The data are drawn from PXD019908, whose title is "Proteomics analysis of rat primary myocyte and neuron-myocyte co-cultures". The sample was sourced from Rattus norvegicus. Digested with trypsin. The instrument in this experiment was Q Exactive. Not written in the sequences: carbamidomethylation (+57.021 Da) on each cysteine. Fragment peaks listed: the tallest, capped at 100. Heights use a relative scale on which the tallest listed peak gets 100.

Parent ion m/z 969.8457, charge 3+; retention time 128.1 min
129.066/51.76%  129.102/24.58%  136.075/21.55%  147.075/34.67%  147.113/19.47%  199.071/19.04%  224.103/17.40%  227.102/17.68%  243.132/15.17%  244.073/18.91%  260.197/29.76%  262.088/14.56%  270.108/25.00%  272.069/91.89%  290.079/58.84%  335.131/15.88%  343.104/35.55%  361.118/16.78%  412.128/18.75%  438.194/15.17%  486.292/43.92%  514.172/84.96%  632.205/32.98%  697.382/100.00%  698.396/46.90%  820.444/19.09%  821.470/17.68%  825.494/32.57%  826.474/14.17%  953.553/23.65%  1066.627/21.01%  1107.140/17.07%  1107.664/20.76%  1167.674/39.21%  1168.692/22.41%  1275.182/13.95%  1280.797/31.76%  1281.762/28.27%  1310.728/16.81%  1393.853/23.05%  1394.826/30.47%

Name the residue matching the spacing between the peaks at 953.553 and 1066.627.
The interval measures 113.074 and matches leucine or isoleucine (L/I), residue mass 113.084.

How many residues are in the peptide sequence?
The peptide has 25 residues.

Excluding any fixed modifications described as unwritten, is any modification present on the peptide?
The answer is no.

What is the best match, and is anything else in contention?
ECANGYLELLDHVLLTLQKPNPELK
Confidence: firm, 99%
Not ruled out: -

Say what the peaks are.
y6 (697.382), b2-18 (272.069), b5-18 (514.172), b2 (290.079), y4 (486.292), y10 (1167.674), b3-18 (343.104), y7 (825.494), y2 (260.197), y1-18 (129.102), y8 (953.553), y12 (1393.853), imm(Y) (136.075), y9 (1066.627), y1 (147.113), int(PE) (227.102), y19^2 (1107.140), b3 (361.118), int(LE) (243.132), a2 (262.088)